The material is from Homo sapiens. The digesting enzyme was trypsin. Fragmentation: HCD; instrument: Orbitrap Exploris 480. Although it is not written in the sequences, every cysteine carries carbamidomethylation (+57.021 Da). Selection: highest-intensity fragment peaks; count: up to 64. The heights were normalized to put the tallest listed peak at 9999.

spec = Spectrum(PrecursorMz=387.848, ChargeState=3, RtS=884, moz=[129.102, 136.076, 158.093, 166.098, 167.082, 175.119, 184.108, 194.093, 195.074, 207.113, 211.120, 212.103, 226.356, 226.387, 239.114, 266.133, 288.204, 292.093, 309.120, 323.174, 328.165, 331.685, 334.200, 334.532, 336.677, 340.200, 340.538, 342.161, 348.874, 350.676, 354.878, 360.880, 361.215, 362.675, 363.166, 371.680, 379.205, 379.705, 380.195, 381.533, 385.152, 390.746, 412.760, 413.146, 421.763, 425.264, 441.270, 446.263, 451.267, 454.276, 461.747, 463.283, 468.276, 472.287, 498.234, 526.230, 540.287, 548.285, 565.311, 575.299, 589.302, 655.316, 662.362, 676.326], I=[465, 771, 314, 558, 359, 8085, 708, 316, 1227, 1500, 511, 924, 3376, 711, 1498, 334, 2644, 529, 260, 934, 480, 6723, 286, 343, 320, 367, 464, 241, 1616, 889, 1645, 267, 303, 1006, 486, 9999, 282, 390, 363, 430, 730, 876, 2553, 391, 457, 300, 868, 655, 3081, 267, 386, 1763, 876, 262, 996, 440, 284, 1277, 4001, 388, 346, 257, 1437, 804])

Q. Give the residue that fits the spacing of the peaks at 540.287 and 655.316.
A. Observed 115.029, residue mass 115.027, matched to aspartate (D).

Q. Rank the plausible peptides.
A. SFNGTDN(+0.98)HIR
Reliability: 98%

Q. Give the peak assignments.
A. 175.119 (y1); 288.204 (y2); 207.113 (a2); 328.165 (y5^2+); 158.093 (y1-17); 425.264 (y3); 540.287 (y4); 655.316 (y5)

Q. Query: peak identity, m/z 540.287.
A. It is y4 at m/z 540.287: the last 4 residues (NHIR), charge 1+.

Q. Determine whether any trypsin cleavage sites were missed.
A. There are none.